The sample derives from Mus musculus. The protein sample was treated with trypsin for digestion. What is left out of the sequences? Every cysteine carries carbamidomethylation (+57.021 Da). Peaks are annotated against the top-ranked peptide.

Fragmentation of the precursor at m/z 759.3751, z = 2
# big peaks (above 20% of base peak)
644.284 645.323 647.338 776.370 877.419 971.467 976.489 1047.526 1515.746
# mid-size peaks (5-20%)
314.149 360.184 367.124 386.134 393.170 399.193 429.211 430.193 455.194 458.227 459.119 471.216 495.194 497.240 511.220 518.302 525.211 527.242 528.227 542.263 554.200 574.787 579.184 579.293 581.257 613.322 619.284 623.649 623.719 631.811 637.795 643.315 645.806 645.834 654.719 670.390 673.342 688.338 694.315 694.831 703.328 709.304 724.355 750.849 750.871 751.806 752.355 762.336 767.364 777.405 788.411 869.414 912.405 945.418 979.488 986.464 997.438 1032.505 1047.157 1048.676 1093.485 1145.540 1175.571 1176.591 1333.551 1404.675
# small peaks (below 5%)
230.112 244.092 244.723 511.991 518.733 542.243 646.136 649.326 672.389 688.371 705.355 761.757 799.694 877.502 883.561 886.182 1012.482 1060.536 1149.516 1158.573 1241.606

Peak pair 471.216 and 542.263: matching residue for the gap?
Gap 71.047: alanine (A), residue mass 71.037.

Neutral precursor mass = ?
1516.736 Da, which is the difference m/z − 1.00728 multiplied by 2.

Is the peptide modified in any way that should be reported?
No modifications to list.

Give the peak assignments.
y4: 518.30
y5 +E: 647.34
y6 +E: 776.37
y7 +T: 877.42
y8 +V: 976.49
y9 +A: 1047.53
y10 +Q: 1175.57
y11++ +N: 645.32
y12 +D: 1404.68
b4: 471.22
b5 +A: 542.26
y10-NH3: 1158.57
y10-H2O++: 579.29
y12-NH3++: 694.32
b7-H2O: 724.36
precursor-NH3++: 750.87

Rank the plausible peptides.
LDNQAVTEEELTR
Assignment confidence: secure

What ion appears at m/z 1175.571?
mz=1175.571; ion=y10; description=the last 10 residues (QAVTEEELTR), charge 1+

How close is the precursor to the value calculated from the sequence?
The m/z should be 759.3757 in theory, so the error is -0.8 ppm.

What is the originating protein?
Cilia- and flagella-associated protein 410 (Cfap410, Q8C6G1), residues 121 to 133.